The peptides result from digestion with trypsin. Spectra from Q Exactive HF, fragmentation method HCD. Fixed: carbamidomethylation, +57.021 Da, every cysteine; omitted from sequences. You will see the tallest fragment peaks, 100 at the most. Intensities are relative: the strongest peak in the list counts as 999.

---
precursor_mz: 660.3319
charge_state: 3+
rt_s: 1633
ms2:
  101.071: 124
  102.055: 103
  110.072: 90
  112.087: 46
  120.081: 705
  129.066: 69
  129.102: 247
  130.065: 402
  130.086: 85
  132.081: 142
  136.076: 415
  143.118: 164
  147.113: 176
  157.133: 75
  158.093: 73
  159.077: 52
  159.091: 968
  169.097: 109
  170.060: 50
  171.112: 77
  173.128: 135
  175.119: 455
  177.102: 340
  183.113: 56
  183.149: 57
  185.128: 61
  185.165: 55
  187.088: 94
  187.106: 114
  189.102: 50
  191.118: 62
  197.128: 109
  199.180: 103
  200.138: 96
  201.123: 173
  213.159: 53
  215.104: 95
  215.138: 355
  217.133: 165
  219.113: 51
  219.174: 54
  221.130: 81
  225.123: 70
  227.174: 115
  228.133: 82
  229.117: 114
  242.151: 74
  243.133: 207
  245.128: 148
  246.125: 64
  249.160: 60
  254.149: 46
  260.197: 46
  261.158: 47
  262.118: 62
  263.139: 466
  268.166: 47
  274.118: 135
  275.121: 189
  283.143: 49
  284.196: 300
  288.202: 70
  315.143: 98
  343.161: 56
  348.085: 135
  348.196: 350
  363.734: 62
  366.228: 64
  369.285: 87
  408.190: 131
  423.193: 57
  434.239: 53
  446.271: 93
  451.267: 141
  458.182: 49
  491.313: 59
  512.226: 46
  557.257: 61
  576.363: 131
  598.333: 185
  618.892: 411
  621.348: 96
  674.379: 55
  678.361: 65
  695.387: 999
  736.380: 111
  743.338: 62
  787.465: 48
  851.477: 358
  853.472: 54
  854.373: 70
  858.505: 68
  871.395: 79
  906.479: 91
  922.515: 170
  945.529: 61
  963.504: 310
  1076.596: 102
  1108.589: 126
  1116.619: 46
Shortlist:
1) VDIDNWQWAGVPFYLR - almost certain, 99%
Modifications: none | Molecular formula: C95H131N23O24 | Intensity explained: 42% | Precursor neutral mass: 1977.974 Da
Peak identities: {"immonium Q": 101.071, "immonium R-NH3": 112.087, "immonium F": 120.081, "immonium Y": 136.076, "y1-NH3": 158.093, "immonium W": 159.091, "y1": 175.119, "a2": 187.106, "b2": 215.104, "int. AGV": 228.133, "int. GVP": 254.149, "y2": 288.202, "int. WAG": 315.143, "int. IDN": 343.161, "y5^2+": 348.196, "int. PFY": 408.190, "y3-NH3": 434.239, "y3": 451.267, "b5": 557.257, "y4": 598.333, "y5-NH3": 678.361, "y5": 695.387, "b6": 743.338, "y7": 851.477, "b7-NH3": 854.373, "b7": 871.395, "y8": 922.515, "y9": 1108.589}